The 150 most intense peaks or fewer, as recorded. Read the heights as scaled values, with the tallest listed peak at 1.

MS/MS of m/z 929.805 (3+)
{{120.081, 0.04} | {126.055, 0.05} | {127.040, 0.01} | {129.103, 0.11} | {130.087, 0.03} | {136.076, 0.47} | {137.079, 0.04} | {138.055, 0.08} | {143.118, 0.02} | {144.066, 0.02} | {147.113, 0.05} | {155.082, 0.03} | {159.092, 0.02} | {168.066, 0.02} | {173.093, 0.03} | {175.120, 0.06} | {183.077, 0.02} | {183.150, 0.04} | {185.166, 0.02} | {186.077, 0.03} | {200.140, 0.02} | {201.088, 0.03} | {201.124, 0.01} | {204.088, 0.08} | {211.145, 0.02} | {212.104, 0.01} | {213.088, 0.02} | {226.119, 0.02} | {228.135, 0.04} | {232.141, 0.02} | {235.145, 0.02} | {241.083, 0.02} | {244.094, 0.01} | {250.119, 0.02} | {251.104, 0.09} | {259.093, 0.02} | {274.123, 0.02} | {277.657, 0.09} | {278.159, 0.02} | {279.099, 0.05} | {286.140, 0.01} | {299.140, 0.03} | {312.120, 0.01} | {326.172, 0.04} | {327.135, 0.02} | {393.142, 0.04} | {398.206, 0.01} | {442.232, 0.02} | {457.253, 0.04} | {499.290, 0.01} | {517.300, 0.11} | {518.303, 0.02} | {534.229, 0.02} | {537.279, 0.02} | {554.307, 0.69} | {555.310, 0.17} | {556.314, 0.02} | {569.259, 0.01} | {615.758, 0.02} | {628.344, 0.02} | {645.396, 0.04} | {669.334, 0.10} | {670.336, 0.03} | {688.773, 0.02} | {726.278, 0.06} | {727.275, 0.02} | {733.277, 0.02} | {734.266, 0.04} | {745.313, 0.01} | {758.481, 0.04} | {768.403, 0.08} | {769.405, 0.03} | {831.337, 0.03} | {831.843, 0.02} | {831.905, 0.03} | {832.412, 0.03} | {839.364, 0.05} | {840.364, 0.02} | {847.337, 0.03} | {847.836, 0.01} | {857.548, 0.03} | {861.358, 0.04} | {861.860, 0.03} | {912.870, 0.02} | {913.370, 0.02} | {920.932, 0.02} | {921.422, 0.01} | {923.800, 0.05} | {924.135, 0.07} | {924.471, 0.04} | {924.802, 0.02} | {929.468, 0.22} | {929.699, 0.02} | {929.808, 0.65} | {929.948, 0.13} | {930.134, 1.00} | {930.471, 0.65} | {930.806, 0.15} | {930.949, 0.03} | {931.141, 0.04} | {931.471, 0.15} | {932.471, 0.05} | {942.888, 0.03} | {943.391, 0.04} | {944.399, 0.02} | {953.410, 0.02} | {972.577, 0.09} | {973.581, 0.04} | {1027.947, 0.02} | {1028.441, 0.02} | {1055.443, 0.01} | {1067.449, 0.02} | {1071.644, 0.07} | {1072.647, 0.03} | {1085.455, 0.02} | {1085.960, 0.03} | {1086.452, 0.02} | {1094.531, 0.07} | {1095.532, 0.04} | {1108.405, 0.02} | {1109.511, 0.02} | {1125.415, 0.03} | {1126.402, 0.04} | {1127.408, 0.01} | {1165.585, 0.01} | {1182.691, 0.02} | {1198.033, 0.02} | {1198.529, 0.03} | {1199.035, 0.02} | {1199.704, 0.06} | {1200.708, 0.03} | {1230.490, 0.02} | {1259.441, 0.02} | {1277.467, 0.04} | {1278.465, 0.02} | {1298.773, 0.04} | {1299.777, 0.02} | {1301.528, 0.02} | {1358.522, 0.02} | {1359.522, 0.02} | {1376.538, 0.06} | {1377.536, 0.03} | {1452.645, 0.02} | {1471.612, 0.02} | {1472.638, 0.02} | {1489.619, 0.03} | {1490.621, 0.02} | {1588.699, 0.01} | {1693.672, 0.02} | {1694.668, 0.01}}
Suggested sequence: EAEEEDDDKSEVIVQVDVLKPSSVK (firm, 99%)
Modified residues: none | Elemental formula: C118H195N29O48 | Calculated monoisotopic mass: 2786.3709 Da | Explained intensity: 16% | Bond coverage: 12 of 24 | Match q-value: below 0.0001
Fragment matches:
129.103	y1-H2O
130.087	y1-NH3
147.113	y1
173.093	a2
183.077	b2-H2O
201.088	b2
312.120	b3-H2O
442.232	int(VQVD)
499.290	y5-H2O
517.300	y5
518.303	y5 isotope
645.396	y6
688.773	b12 2+
745.313	b13 2+
758.481	y7
857.548	y8
923.800	p-H2O 3+
924.135	p-H2O 3+ isotope
924.471	p-H2O 3+ 2nd isotope
924.802	p-H2O 3+ 3rd isotope
972.577	y9
973.581	y9 isotope
1071.644	y10
1072.647	y10 isotope
1199.704	y11
1200.708	y11 isotope
1277.467	b11
1278.465	b11 isotope
1298.773	y12
1299.777	y12 isotope
1358.522	b12-H2O
1359.522	b12-H2O isotope
1376.538	b12
1377.536	b12 isotope
1471.612	b13-H2O
1489.619	b13
1490.621	b13 isotope
1588.699	b14

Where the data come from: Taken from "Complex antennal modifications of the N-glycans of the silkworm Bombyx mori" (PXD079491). Taxon: Bombyx mori. Experimental condition: extract: HILIC glycopeptide enrichment, trypsin in-solution digest. The proteins had been digested by trypsin. The fragmentation method was HCD, and the measurements were made on Q Exactive HF.